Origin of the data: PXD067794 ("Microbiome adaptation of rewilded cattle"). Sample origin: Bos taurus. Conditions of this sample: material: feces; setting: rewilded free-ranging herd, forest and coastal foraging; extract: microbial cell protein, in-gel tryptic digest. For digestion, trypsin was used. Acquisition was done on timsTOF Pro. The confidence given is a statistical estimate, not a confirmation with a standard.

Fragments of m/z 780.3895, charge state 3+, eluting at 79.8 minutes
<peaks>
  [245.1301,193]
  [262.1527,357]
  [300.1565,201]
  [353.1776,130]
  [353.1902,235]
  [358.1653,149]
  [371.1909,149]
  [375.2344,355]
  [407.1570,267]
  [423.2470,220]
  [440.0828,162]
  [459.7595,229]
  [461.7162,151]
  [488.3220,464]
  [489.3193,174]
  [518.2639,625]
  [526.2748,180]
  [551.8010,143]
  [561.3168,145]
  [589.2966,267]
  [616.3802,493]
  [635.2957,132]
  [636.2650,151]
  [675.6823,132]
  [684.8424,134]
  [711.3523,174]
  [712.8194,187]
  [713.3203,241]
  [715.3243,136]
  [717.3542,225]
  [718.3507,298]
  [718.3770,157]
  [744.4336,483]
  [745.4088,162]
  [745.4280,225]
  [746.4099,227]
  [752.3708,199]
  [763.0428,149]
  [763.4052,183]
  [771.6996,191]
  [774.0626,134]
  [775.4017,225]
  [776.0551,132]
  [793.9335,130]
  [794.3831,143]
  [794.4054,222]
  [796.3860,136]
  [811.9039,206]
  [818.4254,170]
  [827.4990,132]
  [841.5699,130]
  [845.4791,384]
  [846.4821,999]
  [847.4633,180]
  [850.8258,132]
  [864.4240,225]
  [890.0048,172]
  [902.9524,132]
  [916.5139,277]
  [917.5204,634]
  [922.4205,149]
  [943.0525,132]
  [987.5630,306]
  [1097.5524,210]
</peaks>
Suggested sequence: EVAAFAQFGSDLDAATQQLLSR as its M+1 isotope
Confidence: 35%
Not ruled out: EVAAFAQ(deam)FGSDLDAATQQLLSR [25%]
The extra dalton could be deamidation or an isotope peak.
Measured neutral mass: 2338.147 Da (M+1 peak)
Peak assignments for the first candidate:
mz,ion
262.1527,y2
375.2344,y3
488.3220,y4
616.3802,y5
744.4336,y6
845.4791,y7
423.2470,y7^2
916.5139,y8
987.5630,y9
551.8010,y10^2
300.1565,b3
371.1909,b4
518.2639,b5
589.2966,b6
717.3542,b7
864.4240,b8
353.1776,b4-H2O
774.0626,precursor-H2O^3
407.1570,internal FGSD
846.4821,y7 iso1
917.5204,y8 iso1